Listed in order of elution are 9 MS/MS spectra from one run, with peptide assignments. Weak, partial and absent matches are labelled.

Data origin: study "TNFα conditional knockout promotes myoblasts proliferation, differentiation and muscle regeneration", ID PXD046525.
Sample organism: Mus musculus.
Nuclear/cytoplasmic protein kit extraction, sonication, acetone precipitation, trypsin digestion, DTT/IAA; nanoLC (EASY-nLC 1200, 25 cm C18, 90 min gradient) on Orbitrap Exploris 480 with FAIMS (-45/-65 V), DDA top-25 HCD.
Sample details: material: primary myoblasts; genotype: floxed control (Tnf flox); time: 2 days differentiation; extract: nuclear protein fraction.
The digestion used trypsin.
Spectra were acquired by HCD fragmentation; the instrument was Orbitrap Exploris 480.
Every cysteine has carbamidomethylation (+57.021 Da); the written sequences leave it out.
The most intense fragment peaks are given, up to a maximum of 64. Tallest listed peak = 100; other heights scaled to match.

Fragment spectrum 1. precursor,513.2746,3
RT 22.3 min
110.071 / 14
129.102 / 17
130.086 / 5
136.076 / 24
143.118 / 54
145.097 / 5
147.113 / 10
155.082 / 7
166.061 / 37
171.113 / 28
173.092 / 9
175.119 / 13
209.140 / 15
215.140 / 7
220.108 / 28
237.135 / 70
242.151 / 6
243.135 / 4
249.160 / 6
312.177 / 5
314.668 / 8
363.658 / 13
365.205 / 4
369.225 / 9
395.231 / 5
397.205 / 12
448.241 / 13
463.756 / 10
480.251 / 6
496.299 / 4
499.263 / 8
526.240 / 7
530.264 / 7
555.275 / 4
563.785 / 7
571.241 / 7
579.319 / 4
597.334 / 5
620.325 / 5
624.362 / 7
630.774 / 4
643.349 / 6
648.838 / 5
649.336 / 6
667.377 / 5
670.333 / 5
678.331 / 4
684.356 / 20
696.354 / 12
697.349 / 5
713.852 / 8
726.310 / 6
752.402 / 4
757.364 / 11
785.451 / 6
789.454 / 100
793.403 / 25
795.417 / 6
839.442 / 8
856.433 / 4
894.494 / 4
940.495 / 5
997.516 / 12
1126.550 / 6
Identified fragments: 143.118 a2 | 171.113 b2 | 684.356 y13^2 | 110.071 imm(H) | 175.119 y1 | 997.516 y9 | 839.442 y7 | 499.263 y9^2 | 624.362 y5 | 563.785 y10^2 | 1126.550 y10 | 242.151 b3 | 649.336 y12^2 13C | 312.177 y2 | 648.838 y12^2 | 620.325 y11^2 | 940.495 y8 | 496.299 y4 | 555.275 y10-17^2
Suggested sequence: AVAGLEGTSQQALHR
Confidence: 0.99
Theoretical neutral mass: 1536.8009 Da; From protein: Myosin XVIIIb (Myo18b, E9PV66); Protein's organism: Mus musculus; Stretches of unproven order: A1-V2, S9-Q10, A12-L13

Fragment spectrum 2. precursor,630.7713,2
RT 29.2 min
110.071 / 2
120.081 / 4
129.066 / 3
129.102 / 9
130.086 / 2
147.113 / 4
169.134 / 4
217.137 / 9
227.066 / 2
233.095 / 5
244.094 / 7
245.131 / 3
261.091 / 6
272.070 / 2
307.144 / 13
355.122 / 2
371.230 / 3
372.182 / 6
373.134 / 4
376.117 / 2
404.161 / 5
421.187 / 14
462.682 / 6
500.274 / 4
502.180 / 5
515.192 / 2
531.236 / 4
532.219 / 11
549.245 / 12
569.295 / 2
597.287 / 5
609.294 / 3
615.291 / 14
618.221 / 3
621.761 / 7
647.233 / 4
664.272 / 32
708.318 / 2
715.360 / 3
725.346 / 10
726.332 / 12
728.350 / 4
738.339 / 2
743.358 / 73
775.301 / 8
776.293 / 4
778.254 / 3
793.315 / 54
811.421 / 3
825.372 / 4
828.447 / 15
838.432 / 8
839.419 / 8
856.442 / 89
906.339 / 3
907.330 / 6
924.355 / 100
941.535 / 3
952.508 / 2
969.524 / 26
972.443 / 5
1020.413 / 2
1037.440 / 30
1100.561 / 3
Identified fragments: 621.761 p-18^2 | 972.443 y8 | 825.372 y7 | 120.081 imm(F) | 609.294 y5 | 738.339 y6 | 272.070 b2-17
Suggested sequence: QCFSETFGER
Confidence: 0.90
Theoretical neutral mass: 1259.5241 Da; From protein: Putative ATP-dependent RNA helicase DHX57 (Dhx57, Q6P5D3); Protein's organism: Mus musculus; Stretches of unproven order: Q1-C2, T6-R10
Probable co-eluting peptide: KLEEDQIIMEDQNCK (3+, m/z 631.63): 147.113 y1 | 307.144 y2 | 371.230 b3 | 421.187 y3 | 500.274 b4 | 549.245 y4 | 664.272 y5 | 743.358 b6 | 793.315 y6 | 856.442 b7 | 924.355 y7 | 969.524 b8 | 1037.440 y8 | 1100.561 b9

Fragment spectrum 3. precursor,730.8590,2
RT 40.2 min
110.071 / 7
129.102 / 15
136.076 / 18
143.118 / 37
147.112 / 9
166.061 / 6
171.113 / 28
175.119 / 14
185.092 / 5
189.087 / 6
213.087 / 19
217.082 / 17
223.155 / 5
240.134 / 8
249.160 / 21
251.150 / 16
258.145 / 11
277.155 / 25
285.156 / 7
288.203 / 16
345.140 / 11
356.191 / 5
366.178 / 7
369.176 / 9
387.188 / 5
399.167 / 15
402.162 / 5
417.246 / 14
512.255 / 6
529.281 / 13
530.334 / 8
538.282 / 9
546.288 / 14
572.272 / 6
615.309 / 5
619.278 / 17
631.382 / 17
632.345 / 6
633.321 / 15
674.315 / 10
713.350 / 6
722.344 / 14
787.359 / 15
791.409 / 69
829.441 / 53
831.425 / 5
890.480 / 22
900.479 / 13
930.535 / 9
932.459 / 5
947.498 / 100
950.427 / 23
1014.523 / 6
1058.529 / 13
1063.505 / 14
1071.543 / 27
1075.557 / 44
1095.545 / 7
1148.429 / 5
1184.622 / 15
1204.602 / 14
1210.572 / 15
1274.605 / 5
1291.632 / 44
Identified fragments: 136.076 imm(Y) | 619.278 y5 | 251.150 b2 | 1210.572 y10 | 129.102 y1-18 | 722.344 p-17^2 | 674.315 y11^2 | 147.112 y1 | 366.178 b3 | 110.071 imm(H) | 1095.545 y9 | 831.425 y7 | 223.155 a2 | 932.459 y8
Suggested sequence: LHDYTVLPEDMK
Confidence: 0.90
Theoretical neutral mass: 1459.7017 Da; From protein: Nebulin-related-anchoring protein (Nrap, Q80XB4); Protein's organism: Mus musculus; Stretches of unproven order: V6-L7, P8-M11
Probable co-eluting peptide: AVSEQGVCTLEIR (2+, m/z 731.37): 171.113 b2 | 175.119 y1 | 258.145 b3 | 288.203 y2 | 387.188 b4 | 417.246 y3 | 572.272 b6 | 791.409 y6 | 890.480 y7 | 947.498 y8 | 1075.557 y9 | 1204.602 y10 | 1291.632 y11

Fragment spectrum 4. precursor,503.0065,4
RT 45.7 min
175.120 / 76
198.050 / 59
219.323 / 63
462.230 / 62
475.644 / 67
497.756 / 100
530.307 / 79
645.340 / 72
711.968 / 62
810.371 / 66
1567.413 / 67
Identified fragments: 497.756 b10^2 | 530.307 y4 | 175.120 y1 | 645.340 y5 | 810.371 b8 | 462.230 b9^2
Suggested sequence: KHADSAAELAEQIDNLQR
Confidence: 0.90
Theoretical neutral mass: 2007.9974 Da; From protein: Myosin-3 (Myh3, P13541); Protein's organism: Mus musculus; Stretches of unproven order: K1-E8, E11-I13, N15-Q17

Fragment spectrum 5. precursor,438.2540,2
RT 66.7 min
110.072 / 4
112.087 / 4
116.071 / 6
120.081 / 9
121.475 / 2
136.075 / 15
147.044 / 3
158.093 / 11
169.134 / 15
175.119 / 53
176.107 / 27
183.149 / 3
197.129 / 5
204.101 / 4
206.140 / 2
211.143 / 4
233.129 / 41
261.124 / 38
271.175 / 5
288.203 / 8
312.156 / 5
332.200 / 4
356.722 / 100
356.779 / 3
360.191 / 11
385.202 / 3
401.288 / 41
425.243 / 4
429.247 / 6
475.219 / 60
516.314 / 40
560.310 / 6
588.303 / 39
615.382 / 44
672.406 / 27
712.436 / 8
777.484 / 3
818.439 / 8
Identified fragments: 475.219 b4 | 175.119 y1 | 615.382 y5 | 233.129 a2 | 401.288 y3 | 516.314 y4 | 588.303 b5 | 261.124 b2 | 158.093 y1-17 | 360.191 b3 | 288.203 y2 | 560.310 a5 | 429.247 p-18^2 | 271.175 y2-17 | 197.129 b2-64 | 112.087 imm(R-17) | 332.200 a3
Suggested sequence: M(+15.99)LVDLLR
Confidence: 0.50
Lower-ranked matches: YPVLVER, probability 0.45
The fragments do not clearly separate these candidates.

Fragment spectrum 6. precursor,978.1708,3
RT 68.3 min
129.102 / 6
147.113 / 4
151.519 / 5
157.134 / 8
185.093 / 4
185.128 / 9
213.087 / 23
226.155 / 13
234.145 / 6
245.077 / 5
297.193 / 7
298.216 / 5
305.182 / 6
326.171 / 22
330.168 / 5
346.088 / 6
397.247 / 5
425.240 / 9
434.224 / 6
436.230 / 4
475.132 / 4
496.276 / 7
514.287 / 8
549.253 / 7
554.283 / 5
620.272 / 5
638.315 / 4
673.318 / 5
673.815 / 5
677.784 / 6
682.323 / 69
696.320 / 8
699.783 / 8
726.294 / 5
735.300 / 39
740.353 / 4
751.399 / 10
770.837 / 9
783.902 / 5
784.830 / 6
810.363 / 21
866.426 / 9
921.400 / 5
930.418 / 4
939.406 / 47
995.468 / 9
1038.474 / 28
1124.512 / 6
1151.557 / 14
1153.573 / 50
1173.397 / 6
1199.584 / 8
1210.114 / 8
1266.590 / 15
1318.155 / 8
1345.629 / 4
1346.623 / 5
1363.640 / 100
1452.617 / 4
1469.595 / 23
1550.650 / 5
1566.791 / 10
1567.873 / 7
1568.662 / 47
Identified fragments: 1153.573 y22^2 | 1566.791 y15 | 185.128 b2 | 514.287 b5 | 1210.114 y23^2 | 1318.155 y25^2 | 157.134 a2 | 496.276 b5-18 | 783.902 y15^2 | 298.216 b3
Suggested sequence: AILSELPNEVSNVPSHGISPISNSSEVR
Confidence: 0.60
Probable co-eluting peptide: APKPEDIDEEDDDVPDLVENFDEASK (3+, m/z 977.77): 147.113 y1 | 234.145 y2 | 297.193 b3 | 305.182 y3 | 434.224 y4 | 549.253 y5 | 638.315 b6 | 696.320 y6 | 751.399 b7 | 810.363 y7 | 866.426 b8 | 939.406 y8 | 995.468 b9 | 1038.474 y9 | 1124.512 b10 | 1151.557 y10 | 1266.590 y11 | 1363.640 y12 | 1469.595 b13 | 1568.662 b14

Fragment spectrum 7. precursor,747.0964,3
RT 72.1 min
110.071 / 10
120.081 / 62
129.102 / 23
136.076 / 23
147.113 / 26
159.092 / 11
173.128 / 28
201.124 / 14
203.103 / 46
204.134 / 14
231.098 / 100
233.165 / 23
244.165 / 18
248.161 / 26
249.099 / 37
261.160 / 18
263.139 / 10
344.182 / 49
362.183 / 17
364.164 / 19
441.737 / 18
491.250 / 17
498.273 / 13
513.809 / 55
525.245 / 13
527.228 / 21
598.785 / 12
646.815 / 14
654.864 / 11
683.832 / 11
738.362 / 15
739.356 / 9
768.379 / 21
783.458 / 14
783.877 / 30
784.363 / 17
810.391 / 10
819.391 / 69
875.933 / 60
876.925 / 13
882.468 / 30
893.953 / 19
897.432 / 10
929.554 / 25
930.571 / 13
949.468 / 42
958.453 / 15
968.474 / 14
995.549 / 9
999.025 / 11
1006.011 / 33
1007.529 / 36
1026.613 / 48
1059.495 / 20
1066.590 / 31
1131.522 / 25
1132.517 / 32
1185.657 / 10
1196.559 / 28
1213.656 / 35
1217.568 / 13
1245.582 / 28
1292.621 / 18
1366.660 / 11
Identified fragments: 120.081 imm(F) | 513.809 y10^2 | 1026.613 y10 | 1213.656 b11 | 1066.590 b10 | 882.468 b8 | 147.113 y1 | 929.554 y9 | 129.102 y1-18 | 244.165 y2 | 441.737 b8^2 | 498.273 b9^2 | 1185.657 a11 | 110.071 imm(H) | 995.549 b9
Suggested sequence: RPLEATVDLAFPPGALHPLPK
Confidence: 0.90
Theoretical neutral mass: 2238.2525 Da; From protein: Muscleblind-like protein 2 (Mbnl2, Q8C181); Protein's organism: Mus musculus; Stretches of unproven order: R1-D8, P13-L19
Probable co-eluting peptide: TELFIAAEGIHTGQFVYCGK (3+, m/z 747.71): 204.134 y2 | 231.098 b2 | 344.182 b3 | 364.164 y3 | 491.250 b4 | 527.228 y4 | 1059.495 y9 | 1366.660 y12

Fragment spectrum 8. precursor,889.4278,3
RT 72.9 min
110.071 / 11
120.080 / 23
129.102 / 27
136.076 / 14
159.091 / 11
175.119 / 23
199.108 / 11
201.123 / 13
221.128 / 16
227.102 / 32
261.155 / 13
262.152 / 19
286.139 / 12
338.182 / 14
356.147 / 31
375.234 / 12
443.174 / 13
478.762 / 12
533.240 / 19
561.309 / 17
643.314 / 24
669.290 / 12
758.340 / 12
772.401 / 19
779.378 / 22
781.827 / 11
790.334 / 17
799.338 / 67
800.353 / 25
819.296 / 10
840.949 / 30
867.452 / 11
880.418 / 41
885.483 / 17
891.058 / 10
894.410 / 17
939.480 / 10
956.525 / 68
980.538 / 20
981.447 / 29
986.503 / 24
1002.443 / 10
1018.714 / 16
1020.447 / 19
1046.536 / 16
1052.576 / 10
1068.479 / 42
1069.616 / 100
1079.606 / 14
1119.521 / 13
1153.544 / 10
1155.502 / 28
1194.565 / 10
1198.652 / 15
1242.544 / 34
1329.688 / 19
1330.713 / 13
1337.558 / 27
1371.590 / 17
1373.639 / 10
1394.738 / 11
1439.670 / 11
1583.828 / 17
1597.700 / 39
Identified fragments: 1069.616 b10 | 956.525 b9 | 799.338 y14^2 | 1068.479 y9 | 1597.700 y14 | 1242.544 y11 | 227.102 int. PE | 356.147 int. PEE | 981.447 y8 | 1155.502 y10 | 175.119 y1 | 779.378 y6 | 262.152 y2 | 772.401 b7 | 1371.590 y12 | 894.410 y7 | 885.483 b8 | 790.334 y14-18^2 | 561.309 y4 | 443.174 int. PEES | 201.123 int. LS | 286.139 int. VEG | 375.234 y3 | 478.762 b9^2 | 159.091 imm(W) | 199.108 int. PE-28 | 939.480 b9-17 | 1052.576 b10-17 | 1194.565 b22-17^2
Suggested sequence: KVVEGMQLALPEESSSSDSMWLSR
Confidence: 0.90
Theoretical neutral mass: 2665.2728 Da; From protein: Cohesin subunit SA-2 (Stag2, O35638); Protein's organism: Mus musculus; Stretches of unproven order: K1-Q7, P11-E12, S19-M20

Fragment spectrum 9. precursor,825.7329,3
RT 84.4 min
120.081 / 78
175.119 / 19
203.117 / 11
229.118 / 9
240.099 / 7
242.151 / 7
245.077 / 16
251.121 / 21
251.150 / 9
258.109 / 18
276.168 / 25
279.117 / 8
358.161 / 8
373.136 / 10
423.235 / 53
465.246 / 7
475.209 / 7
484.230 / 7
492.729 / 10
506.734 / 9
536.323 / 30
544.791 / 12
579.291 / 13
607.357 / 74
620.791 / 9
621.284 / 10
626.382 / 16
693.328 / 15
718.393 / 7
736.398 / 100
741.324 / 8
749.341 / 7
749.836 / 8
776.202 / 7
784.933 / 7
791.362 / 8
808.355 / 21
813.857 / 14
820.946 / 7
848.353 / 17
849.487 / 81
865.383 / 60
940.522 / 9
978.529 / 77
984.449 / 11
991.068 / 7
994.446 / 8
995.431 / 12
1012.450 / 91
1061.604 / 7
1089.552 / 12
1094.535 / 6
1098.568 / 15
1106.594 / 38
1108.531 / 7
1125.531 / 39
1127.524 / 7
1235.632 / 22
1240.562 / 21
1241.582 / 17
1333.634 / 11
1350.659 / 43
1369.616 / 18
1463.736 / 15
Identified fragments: 736.398 y6 | 1012.450 b9 | 849.487 y7 | 120.081 imm(F) | 978.529 y8 | 607.357 y5 | 865.383 b8 | 423.235 y3 | 1350.659 y11 | 1125.531 b10 | 1106.594 y9 | 536.323 y4 | 276.168 y2 | 1235.632 y10 | 1240.562 b11 | 808.355 b7 | 175.119 y1 | 258.109 int. EQ | 1369.616 b12 | 848.353 b8-17 | 245.077 int. DE | 1463.736 y12 | 693.328 b6 | 813.857 b14^2 | 579.291 b5 | 1089.552 y9-17 | 544.791 y9-18^2 | 995.431 b9-17 | 984.449 a9 | 1333.634 y11-17 | 203.117 y3-18^2 | 373.136 int. DEQ | 229.118 int. LD | 251.150 b2 | 620.791 b11^2 | 506.734 b9^2 | 749.836 b13^2 13C | 358.161 int. LDE | 994.446 b9-18 | 240.099 int. EQ-18 | 749.341 b13^2 | 718.393 y6-18 | 465.246 b4
Suggested sequence: LHDVNNDGFLDEQELEALFTR
Confidence: 0.99
Theoretical neutral mass: 2474.1714 Da; From protein: Nucleobindin-2 (Nucb2, P81117); Protein's organism: Mus musculus; Stretches of unproven order: L1-H2, D3-V4